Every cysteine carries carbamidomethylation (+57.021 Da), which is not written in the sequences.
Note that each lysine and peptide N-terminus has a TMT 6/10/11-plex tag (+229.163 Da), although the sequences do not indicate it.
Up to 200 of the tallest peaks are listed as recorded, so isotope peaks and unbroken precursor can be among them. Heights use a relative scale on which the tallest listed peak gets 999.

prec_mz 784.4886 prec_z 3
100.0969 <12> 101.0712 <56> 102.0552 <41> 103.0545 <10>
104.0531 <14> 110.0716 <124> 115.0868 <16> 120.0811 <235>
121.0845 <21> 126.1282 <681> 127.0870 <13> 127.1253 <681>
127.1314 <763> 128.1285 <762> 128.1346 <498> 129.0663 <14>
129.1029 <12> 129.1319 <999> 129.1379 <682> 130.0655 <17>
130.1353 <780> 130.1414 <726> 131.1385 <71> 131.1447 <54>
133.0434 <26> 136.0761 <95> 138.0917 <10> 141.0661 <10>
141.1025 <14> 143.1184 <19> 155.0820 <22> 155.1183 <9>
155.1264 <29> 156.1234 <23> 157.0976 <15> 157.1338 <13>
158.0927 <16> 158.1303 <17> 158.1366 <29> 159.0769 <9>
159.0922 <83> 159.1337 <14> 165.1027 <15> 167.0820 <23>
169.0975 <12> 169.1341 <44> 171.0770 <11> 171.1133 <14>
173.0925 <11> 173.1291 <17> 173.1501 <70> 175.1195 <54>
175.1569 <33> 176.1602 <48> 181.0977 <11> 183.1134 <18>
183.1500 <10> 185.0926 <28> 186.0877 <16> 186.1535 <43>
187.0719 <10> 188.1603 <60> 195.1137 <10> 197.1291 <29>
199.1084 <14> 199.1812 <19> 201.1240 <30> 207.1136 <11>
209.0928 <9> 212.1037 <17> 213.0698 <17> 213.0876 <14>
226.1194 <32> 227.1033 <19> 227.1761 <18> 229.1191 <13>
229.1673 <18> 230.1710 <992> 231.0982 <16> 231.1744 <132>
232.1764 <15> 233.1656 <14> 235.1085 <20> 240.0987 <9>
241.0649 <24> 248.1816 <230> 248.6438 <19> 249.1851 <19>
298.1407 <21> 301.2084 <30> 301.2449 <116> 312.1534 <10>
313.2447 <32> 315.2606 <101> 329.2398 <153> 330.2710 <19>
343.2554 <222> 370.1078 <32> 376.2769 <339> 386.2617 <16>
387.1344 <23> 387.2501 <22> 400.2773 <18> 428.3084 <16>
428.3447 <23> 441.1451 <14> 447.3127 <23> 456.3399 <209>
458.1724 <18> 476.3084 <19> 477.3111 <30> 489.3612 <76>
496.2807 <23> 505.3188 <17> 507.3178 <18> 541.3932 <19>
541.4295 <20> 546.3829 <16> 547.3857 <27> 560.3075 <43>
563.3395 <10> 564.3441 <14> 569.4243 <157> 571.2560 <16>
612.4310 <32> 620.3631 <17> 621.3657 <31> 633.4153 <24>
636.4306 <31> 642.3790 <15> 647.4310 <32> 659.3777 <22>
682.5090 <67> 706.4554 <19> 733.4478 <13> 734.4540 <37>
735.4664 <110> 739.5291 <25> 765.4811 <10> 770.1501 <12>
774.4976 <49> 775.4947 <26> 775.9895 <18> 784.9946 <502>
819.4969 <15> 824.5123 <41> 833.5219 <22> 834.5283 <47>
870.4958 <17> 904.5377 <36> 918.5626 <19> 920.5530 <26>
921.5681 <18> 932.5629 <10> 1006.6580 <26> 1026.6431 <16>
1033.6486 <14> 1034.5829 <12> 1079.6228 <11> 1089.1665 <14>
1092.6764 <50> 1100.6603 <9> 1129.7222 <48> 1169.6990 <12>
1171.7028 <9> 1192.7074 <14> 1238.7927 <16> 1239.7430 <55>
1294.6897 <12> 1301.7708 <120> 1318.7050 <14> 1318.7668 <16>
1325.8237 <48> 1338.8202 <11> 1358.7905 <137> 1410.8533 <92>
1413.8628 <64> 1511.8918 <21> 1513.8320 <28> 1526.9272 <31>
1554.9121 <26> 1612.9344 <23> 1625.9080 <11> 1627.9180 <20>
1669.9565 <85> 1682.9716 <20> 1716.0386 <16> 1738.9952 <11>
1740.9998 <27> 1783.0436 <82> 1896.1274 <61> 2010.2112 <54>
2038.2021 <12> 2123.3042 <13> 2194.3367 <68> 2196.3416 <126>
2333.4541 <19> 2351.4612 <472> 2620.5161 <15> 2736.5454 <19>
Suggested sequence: LLLLGTGESGKSTFIK
Conf.: almost certain
Formula: C100[13C]12H190N21[15N]3O29
Share of listed intensity explained: 67%
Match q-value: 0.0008
Peak annotations:
- 102.0552: E immonium
- 120.0811: F immonium
- 121.0845: F immonium 13C
- 126.1282: reporter
- 127.1253: reporter
- 127.1314: reporter
- 128.1285: reporter
- 128.1346: reporter
- 129.1319: reporter
- 129.1379: reporter
- 130.1353: reporter
- 130.1414: reporter
- 131.1385: reporter
- 131.1447: reporter
- 230.1710: intact tag
- 231.1744: intact tag 13C
- 232.1764: intact tag 13C2
- 315.2606: a1+
- 343.2554: b1+
- 376.2769: y1+
- 428.3447: a2+
- 456.3399: b2+
- 489.3612: y2+
- 541.4295: a3+
- 569.4243: b3+
- 636.4306: y3+
- 682.5090: b4+
- 739.5291: b5+
- 824.5123: y5+
- 1026.6431: b8+
- 1238.7927: y7+
- 1325.8237: y8+
- 1511.8918: y10+
- 1612.9344: y11+
- 1669.9565: y12+
- 1716.0386: b13+
- 1783.0436: y13+
- 1896.1274: y14+
- 2351.4612: parent+

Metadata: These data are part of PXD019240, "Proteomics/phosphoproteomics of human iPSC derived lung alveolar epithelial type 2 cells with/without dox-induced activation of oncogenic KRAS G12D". Derived from Homo sapiens. The sample: strain: iPSC line with NKX2-1 GFP and SFTPC tdTomato reporters; material: iPSC-derived alveolar epithelial type 2 cells; genotype: doxycycline-inducible KRAS G12D in AAVS1; extract: whole proteome; tmt mix: doxycycline vs vehicle. Proteolysis was carried out with trypsin. The instrument in this experiment was Q Exactive HF-X. Peaks come from MaxQuant's processed lists, in which most multiply charged fragments are given as 1+.